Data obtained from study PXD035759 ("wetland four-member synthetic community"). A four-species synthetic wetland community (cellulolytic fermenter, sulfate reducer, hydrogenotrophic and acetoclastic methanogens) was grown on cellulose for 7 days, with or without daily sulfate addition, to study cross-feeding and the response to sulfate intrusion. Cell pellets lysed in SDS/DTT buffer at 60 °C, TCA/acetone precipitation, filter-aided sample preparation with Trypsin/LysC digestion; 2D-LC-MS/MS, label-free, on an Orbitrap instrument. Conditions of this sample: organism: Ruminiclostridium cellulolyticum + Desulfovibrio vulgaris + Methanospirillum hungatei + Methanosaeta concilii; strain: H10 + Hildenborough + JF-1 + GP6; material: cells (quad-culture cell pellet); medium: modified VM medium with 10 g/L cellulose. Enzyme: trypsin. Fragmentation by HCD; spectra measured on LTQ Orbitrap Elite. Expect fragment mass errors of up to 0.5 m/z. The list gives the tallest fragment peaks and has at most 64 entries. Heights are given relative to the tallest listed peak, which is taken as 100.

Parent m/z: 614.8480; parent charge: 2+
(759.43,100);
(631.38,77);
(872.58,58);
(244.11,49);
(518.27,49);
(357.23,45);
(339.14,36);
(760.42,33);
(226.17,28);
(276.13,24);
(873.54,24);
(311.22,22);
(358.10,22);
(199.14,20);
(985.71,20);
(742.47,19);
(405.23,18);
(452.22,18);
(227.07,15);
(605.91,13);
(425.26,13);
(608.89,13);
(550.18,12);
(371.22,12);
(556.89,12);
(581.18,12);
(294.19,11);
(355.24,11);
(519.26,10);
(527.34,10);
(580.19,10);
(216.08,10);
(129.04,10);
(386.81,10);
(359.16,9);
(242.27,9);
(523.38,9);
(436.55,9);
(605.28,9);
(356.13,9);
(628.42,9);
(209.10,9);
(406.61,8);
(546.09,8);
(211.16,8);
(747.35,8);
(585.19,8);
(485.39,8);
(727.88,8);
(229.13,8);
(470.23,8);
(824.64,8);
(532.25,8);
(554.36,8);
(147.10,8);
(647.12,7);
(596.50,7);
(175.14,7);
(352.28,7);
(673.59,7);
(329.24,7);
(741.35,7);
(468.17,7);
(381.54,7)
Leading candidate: ENLLQILETR, 99%
Molecular formula: C53H93N15O18
Share of listed intensity explained: 62%
Bonds covered: 8 of 9
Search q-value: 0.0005
From protein: Small ribosomal subunit protein uS4 (rpsD, B8I807)
Location: 90-99
Organism: Ruminiclostridium cellulolyticum
Neutral mass: 1227.681 Da
Cleavage: one end was not made by the enzyme
Peak assignments: y1 = 175.14; a2 = 216.08; b2-H2O = 226.17; b2 = 244.11; y2 = 276.13; a3 = 329.24; b3-H2O = 339.14; b3 = 357.23; y3 = 405.23; b4-H2O = 452.22; b4 = 470.23; y4 = 518.27; y4 13C = 519.26; precursor-H2O^2 = 605.91; y5 = 631.38; y6-H2O = 741.35; y6-NH3 = 742.47; y6 = 759.43; y6 13C = 760.42; b7 = 824.64; y7 = 872.58; y7 13C = 873.54; y8 = 985.71